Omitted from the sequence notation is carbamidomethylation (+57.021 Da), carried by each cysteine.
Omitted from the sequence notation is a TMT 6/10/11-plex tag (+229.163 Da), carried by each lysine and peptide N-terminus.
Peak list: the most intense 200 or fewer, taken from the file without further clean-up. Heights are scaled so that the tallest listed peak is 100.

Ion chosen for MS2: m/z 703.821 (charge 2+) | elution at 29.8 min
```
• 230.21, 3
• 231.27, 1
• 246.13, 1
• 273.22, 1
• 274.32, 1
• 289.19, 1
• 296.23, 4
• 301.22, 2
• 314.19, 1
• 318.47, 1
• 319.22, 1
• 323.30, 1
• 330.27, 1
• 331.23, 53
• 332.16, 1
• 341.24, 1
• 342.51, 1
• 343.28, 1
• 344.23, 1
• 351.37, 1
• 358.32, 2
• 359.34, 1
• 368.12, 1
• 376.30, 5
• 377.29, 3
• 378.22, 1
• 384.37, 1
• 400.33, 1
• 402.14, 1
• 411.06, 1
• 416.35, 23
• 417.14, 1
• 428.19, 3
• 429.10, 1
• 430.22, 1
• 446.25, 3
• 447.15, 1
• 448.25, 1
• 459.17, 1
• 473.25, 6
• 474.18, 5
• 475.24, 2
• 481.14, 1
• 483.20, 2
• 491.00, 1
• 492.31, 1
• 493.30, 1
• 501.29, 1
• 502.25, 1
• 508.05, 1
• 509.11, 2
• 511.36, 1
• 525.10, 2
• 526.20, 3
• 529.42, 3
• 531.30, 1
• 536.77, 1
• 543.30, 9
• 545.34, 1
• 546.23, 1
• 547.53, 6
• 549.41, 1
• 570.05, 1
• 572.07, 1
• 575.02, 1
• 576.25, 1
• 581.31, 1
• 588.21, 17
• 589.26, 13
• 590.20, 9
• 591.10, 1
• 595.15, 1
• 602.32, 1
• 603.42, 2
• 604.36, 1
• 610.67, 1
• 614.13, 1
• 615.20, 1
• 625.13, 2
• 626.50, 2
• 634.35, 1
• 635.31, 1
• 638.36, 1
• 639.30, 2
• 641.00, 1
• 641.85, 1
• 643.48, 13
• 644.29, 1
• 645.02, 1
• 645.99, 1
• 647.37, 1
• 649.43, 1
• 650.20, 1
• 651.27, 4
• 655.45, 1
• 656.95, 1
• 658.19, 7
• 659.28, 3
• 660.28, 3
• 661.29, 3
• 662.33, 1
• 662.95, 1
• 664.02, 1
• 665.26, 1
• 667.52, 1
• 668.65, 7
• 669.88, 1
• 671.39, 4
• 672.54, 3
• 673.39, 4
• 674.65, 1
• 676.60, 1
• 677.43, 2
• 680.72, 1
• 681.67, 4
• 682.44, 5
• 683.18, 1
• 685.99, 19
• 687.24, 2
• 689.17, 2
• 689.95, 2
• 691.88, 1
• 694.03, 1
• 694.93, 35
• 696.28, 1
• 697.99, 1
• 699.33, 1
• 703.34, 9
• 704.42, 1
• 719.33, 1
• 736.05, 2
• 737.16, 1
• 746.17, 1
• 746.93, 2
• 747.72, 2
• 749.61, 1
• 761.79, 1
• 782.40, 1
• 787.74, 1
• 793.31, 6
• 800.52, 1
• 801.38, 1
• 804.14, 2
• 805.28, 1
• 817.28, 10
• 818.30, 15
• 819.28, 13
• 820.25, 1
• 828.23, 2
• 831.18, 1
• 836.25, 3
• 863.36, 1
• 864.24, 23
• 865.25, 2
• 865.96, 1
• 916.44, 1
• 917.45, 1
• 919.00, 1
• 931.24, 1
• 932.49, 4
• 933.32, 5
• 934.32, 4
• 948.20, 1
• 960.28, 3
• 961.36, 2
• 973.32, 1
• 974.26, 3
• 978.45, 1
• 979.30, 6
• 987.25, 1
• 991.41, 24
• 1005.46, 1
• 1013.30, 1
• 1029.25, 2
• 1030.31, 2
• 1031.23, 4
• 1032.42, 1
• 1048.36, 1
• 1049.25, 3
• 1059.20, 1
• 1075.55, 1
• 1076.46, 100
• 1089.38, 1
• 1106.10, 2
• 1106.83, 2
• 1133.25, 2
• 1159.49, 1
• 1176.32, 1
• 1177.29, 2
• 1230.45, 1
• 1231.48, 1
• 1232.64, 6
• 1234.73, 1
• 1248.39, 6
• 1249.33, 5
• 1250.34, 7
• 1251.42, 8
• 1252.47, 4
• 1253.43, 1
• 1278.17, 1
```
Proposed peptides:
1) ADCCGAPN(+0.98)GVR (prob. 98%)
Formula: C52[13C]4H92N17[15N]O20S2 | Monoisotopic mass: 1405.6281 Da | Matched intensity: 43% | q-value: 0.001 | Precursor neutral mass: 1405.627 Da | Order not shown by the fragments: G9-V10
Ions assigned: y3 at 331.23, y4 at 446.25, y5 at 543.30, y7 at 671.39, y9 at 991.41, b1 at 301.22, b5 at 793.31, b6 at 864.24, b8 at 1076.46, b10 at 1232.64, y4-18 at 428.19, y5-17 at 526.20, b2 or y8^2+ at 416.35, p-18^2+ at 694.93, y4 M+1 at 447.15, b6 M+1 at 865.25

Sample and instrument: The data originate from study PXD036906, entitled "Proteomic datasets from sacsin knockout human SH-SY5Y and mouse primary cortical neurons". Derived from Mus musculus. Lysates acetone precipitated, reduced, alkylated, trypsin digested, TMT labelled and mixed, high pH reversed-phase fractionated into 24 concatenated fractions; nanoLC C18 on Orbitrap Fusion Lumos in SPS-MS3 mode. Peptides were generated by digestion with trypsin. Ions fragmented via CID. Fragments were measured at unit resolution, so match them within 0.5 m/z.